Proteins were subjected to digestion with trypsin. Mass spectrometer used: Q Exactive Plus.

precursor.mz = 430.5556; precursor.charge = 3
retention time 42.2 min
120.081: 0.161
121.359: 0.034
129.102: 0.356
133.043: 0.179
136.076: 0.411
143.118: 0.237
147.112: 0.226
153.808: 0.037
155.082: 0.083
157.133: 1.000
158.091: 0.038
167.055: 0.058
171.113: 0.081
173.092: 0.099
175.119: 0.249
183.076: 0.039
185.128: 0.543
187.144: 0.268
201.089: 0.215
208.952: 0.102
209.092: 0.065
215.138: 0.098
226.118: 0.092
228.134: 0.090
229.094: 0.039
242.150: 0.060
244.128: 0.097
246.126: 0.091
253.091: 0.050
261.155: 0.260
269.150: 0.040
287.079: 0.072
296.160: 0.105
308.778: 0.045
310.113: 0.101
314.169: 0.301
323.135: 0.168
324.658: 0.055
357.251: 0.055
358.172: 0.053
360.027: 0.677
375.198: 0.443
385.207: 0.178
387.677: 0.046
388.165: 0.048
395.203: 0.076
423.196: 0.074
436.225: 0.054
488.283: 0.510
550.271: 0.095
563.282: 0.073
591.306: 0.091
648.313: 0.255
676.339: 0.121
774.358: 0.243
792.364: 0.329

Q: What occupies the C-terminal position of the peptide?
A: K, that is, lysine.

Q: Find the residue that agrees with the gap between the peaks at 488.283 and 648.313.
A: The residue mass of cysteine (C) with carbamidomethylation is 160.031, which matches the gap of 160.030.

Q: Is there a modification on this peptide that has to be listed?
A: Yes, it carries carbamidomethylation on C8.

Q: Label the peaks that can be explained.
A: 147.112 -> y1, 261.155 -> y2, 375.198 -> y3, 488.283 -> y4, 648.313 -> y5, 324.658 -> y5²⁺, 792.364 -> y7, 185.128 -> b2, 314.169 -> b3, 385.207 -> b4, 129.102 -> y1-H2O, 244.128 -> y2-NH3, 358.172 -> y3-NH3, 774.358 -> y7-H2O, 387.677 -> y7-H2O²⁺, 296.160 -> b3-H2O, 157.133 -> a2, 143.118 -> internal LG-CO, 171.113 -> internal LG, 228.134 -> internal LN, 229.094 -> internal NN, 242.150 -> internal ALG, 388.165 -> internal C(cam)LN, 133.043 -> imm(C(cam))

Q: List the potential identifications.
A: ALEALGSC(cam)LNNK [high, 99%]

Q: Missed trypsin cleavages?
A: None present.

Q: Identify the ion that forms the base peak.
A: Peak m/z 157.133 -> a2: the first 2 residues (AL), charge 1+, minus CO.

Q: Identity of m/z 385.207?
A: m/z 385.207 is assigned as b4, that is, the first 4 residues (ALEA), charge 1+.